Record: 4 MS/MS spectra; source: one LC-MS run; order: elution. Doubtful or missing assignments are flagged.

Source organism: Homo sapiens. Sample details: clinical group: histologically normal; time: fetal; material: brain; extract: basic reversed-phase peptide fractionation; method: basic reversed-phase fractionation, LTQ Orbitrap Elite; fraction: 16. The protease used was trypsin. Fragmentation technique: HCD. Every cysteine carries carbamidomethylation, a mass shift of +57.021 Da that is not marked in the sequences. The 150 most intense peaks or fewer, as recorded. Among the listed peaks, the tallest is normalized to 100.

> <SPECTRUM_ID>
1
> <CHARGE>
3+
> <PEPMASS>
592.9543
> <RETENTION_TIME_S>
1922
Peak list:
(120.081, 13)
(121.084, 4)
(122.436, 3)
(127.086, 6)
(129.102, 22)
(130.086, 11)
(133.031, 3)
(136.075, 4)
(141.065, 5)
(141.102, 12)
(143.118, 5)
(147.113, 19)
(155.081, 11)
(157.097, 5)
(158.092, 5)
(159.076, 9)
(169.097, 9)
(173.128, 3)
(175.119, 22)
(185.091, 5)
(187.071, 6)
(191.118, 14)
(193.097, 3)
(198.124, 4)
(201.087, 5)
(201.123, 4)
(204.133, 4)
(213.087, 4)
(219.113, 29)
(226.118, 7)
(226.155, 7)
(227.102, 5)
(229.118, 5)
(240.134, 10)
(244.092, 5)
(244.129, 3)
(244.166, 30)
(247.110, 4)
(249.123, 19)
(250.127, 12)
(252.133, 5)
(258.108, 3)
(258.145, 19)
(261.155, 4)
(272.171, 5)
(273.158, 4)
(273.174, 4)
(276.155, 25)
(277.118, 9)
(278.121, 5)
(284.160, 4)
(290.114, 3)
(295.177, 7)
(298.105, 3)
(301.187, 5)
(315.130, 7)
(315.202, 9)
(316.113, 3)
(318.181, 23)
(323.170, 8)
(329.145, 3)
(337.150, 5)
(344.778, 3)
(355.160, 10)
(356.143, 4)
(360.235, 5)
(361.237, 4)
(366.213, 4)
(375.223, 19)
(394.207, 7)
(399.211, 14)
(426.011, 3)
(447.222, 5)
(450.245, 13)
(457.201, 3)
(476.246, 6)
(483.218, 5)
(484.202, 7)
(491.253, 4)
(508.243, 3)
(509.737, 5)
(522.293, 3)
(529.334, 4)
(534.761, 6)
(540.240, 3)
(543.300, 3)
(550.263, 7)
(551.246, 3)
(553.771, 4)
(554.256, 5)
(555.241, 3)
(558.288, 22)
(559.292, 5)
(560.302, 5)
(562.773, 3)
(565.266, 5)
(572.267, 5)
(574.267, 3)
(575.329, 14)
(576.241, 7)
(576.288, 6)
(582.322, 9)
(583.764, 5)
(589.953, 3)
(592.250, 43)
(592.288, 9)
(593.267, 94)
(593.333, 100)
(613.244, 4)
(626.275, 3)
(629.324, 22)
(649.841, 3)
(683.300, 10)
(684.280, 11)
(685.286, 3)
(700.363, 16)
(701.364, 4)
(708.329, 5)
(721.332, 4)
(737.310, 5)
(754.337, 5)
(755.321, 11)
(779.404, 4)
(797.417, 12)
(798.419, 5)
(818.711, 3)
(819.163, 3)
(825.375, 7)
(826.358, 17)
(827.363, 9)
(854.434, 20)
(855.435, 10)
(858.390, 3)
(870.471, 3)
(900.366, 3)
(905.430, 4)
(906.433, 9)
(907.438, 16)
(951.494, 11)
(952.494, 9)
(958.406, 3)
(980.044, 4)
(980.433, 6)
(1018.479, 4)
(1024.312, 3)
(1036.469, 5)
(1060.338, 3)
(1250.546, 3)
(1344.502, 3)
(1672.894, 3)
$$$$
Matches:
  APEQEQ(+0.98)AAPGPAAGGEAPK (prob. 0.55)
  APEQ(+0.98)EQAAPGPAAGGEAPK (prob. 0.40)
Marked peaks for the first candidate: 129.10 is y1-H2O, 130.09 is y1-NH3, 141.10 is a2, 147.11 is y1, 169.10 is b2, 226.12 is internal APG, 226.16 is y2-H2O, 240.13 is internal AAP, 244.09 is internal GGE, 244.17 is y2, 252.13 is internal PGP, 258.11 is internal GEA, 315.13 is internal AGGE, 315.20 is y3, 323.17 is internal APGP, 337.15 is internal PEQ-H2O, 355.16 is internal PEQ, 394.21 is internal PGPAA, 399.21 is y9²⁺, 476.25 is y11²⁺, 483.22 is internal PAAGGE, 484.20 is internal PEQE, 555.24 is b5, 558.29 is y6, 559.29 is y6 isotope, 613.24 is internal PEQEQ(+0.98), 629.32 is y7, 684.28 is b6, 685.29 is b6 isotope, 700.36 is y8, 701.36 is y8 isotope, 737.31 is b7-H2O, 755.32 is b7, 779.40 is y9-H2O, 797.42 is y9, 798.42 is y9 isotope, 826.36 is b8, 827.36 is b8 isotope, 854.43 is y10, 855.44 is y10 isotope, 951.49 is y11, 952.49 is y11 isotope, 980.43 is b10

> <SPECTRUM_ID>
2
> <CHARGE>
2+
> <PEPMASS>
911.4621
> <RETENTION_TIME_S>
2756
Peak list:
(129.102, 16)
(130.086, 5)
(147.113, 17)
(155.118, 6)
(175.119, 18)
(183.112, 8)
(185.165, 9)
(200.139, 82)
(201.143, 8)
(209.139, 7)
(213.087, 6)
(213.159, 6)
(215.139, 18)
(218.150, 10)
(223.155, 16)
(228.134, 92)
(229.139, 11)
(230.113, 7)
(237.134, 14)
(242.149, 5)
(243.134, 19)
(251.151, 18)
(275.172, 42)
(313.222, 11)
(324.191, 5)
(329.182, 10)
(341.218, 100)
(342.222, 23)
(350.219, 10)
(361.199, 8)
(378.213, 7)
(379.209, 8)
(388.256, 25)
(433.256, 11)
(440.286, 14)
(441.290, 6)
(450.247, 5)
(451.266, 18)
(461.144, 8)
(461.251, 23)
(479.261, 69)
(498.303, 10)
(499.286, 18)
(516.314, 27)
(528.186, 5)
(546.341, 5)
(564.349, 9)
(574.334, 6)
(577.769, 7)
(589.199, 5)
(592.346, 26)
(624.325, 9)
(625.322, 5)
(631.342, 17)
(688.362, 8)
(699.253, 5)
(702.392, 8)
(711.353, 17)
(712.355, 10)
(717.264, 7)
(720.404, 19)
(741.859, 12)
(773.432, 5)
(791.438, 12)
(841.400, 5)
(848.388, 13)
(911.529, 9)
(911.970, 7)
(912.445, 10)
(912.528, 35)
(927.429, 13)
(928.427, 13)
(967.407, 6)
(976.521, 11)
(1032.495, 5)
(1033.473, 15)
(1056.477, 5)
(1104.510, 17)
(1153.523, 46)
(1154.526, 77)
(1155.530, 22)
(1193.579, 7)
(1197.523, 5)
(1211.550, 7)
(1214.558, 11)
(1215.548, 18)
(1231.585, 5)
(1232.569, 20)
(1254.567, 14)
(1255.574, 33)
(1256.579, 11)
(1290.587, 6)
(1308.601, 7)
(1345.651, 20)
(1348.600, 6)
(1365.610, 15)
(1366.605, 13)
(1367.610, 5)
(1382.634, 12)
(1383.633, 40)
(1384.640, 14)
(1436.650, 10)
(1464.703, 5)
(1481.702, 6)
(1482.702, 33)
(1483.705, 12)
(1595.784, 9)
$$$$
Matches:
  NILVQTPESESPQSHR (prob. 0.99)
Marked peaks: 175.12 is y1, 200.14 is a2, 201.14 is a2 isotope, 228.13 is b2, 229.14 is b2 isotope, 313.22 is a3, 324.19 is b3-NH3, 329.18 is internal VQT, 341.22 is b3, 342.22 is b3 isotope, 440.29 is b4, 441.29 is b4 isotope, 624.33 is y5, 711.35 is y6, 712.36 is y6 isotope, 927.43 is y8, 928.43 is y8 isotope, 1056.48 is y9, 1153.52 is y10, 1254.57 is y11, 1365.61 is y12-NH3, 1366.61 is y12-NH3 isotope, 1367.61 is y12-NH3 2nd isotope, 1382.63 is y12, 1481.70 is y13

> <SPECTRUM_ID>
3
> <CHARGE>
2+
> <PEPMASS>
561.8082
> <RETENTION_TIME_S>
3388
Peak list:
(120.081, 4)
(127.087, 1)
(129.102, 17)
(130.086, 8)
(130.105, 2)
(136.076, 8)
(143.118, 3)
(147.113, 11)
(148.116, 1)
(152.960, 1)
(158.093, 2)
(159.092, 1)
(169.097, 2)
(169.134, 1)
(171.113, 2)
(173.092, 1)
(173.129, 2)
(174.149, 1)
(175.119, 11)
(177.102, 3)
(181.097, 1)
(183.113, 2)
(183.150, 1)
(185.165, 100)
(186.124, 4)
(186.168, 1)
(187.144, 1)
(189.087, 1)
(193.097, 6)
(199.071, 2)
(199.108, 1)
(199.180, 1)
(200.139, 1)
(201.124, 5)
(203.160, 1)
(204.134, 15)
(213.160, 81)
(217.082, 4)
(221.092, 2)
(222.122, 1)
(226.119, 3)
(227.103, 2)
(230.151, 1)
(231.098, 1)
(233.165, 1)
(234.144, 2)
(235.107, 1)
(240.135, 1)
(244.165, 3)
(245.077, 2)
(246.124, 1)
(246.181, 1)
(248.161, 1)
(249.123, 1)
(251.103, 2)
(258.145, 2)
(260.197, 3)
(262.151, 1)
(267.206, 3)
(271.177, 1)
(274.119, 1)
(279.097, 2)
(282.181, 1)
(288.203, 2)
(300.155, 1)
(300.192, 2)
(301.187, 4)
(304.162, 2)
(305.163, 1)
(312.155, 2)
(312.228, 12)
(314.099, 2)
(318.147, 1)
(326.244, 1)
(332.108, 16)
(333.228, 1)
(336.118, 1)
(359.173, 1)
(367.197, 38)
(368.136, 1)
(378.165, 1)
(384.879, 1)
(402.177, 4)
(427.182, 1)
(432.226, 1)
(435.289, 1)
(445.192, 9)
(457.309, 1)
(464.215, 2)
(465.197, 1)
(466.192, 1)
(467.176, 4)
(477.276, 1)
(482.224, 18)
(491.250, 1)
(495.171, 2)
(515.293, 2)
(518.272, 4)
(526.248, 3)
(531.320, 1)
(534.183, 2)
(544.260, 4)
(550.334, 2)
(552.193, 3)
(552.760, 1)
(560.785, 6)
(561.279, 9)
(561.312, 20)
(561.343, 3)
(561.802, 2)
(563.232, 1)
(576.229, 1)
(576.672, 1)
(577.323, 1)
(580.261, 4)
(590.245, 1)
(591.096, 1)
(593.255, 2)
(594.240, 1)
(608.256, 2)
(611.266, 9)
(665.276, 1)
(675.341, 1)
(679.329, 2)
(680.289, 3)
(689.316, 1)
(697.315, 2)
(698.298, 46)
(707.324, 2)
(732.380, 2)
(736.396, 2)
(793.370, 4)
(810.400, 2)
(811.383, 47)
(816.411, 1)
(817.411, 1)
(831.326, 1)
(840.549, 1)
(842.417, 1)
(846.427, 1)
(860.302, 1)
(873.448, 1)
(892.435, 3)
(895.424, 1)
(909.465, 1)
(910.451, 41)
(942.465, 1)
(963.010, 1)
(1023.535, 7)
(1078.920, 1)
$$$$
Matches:
  VLVLSQ(+0.98)DYGK (prob. 0.99)
Marked peaks: 129.10 is y1-H2O, 130.09 is y1-NH3, 130.11 is y1-H2O isotope, 136.08 is Imm-Y, 147.11 is y1, 148.12 is y1 isotope, 173.13 is internal LS-CO, 183.11 is internal LS-H2O, 185.17 is a2, 186.12 is y2-H2O, 186.17 is a2 isotope, 189.09 is internal SQ(+0.98)-CO, 193.10 is internal YG-CO, 199.07 is internal SQ(+0.98)-H2O, 201.12 is internal LS, 204.13 is y2, 213.16 is b2, 217.08 is internal SQ(+0.98), 221.09 is internal YG, 245.08 is internal Q(+0.98)D, 251.10 is internal DY-CO, 279.10 is internal DY, 282.18 is internal VLS-H2O, 300.19 is internal VLS, 312.23 is b3, 314.10 is internal SQ(+0.98)D-H2O, 326.24 is internal LVL, 332.11 is internal SQ(+0.98)D, 336.12 is internal DYG, 367.20 is y3, 445.19 is internal LSQ(+0.98)D, 464.22 is y4-H2O, 465.20 is y4-NH3, 482.22 is y4, 495.17 is internal SQ(+0.98)DY, 561.80 is precursor²⁺, 593.26 is y5-H2O, 594.24 is y5-NH3, 611.27 is y5, 680.29 is y6-H2O, 698.30 is y6, 793.37 is y7-H2O, 811.38 is y7, 892.44 is y8-H2O, 910.45 is y8, 1023.54 is y9

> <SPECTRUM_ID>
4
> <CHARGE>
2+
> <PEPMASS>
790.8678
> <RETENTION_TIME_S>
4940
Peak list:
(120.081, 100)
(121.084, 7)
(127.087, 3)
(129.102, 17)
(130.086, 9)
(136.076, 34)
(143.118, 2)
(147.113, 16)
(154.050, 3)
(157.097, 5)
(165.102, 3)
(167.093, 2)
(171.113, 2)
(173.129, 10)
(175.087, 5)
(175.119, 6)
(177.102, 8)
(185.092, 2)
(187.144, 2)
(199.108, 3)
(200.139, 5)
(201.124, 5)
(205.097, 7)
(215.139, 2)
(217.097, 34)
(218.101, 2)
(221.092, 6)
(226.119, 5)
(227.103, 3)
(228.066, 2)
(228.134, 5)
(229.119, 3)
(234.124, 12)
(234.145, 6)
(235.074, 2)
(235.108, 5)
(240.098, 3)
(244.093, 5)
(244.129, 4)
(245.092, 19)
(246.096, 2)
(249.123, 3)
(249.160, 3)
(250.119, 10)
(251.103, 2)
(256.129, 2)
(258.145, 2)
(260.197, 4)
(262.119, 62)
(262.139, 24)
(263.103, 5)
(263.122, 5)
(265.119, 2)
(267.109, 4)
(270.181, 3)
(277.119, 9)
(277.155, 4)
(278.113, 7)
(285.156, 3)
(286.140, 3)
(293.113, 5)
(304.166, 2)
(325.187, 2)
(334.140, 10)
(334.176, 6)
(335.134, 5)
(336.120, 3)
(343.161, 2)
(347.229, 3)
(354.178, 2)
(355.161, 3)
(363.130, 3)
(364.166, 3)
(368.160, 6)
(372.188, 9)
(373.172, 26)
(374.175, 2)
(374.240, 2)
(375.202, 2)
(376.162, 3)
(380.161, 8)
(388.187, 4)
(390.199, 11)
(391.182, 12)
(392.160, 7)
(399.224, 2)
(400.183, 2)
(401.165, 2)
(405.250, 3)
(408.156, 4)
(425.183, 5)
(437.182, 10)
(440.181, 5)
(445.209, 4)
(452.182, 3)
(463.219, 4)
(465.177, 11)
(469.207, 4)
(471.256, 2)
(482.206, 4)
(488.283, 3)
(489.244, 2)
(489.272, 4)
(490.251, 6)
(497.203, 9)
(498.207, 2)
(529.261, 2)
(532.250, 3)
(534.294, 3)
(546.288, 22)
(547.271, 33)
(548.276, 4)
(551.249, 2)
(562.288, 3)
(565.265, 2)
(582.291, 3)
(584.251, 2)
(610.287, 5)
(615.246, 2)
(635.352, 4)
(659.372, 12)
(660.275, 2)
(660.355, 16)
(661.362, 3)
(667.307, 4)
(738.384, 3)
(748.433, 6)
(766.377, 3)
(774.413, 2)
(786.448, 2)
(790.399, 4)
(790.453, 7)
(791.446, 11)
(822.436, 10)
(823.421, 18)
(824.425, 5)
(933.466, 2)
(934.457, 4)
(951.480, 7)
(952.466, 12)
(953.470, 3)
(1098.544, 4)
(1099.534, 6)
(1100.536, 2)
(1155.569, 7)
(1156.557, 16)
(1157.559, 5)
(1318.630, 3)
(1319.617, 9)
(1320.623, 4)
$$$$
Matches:
  FNYGFEYLGVQ(+0.98)DK (prob. 0.99)
Marked peaks: 120.08 is Imm-F, 121.08 is Imm-F isotope, 129.10 is y1-H2O, 130.09 is y1-NH3, 136.08 is Imm-Y, 143.12 is internal LG-CO, 147.11 is y1, 157.10 is internal GV, 171.11 is internal LG, 177.10 is internal GF-CO, 201.12 is internal VQ(+0.98)-CO, 205.10 is internal GF, 221.09 is internal YG, 229.12 is internal VQ(+0.98), 234.12 is a2, 244.13 is y2-H2O, 245.09 is b2-NH3, 246.10 is b2-NH3 isotope, 249.12 is internal FE-CO, 249.16 is internal YL-CO, 250.12 is internal NY-CO, 262.12 is b2, 262.14 is y2, 263.12 is b2 isotope, 265.12 is internal EY-CO, 270.18 is internal LGV, 277.12 is internal FE, 277.16 is internal YL, 278.11 is internal NY, 286.14 is internal GVQ(+0.98), 293.11 is internal EY, 334.14 is internal GFE, 334.18 is internal YLG, 335.13 is internal NYG, 368.16 is internal YGF, 373.17 is y3-H2O, 374.18 is y3-H2O isotope, 391.18 is y3, 399.22 is internal LGVQ(+0.98), 401.17 is internal GVQ(+0.98)D, 408.16 is b3-NH3, 425.18 is b3, 440.18 is internal FEY, 463.22 is internal EYLG, 465.18 is b4-NH3, 482.21 is b4, 490.25 is y4, 497.20 is internal YGFE, 498.21 is internal YGFE isotope, 529.26 is y5-H2O, 547.27 is y5, 548.28 is y5 isotope, 660.36 is y6, 661.36 is y6 isotope, 823.42 is y7, 824.43 is y7 isotope, 934.46 is y8-H2O, 952.47 is y8, 953.47 is y8 isotope, 1099.53 is y9, 1100.54 is y9 isotope, 1156.56 is y10, 1157.56 is y10 isotope, 1319.62 is b11, 1320.62 is b11 isotope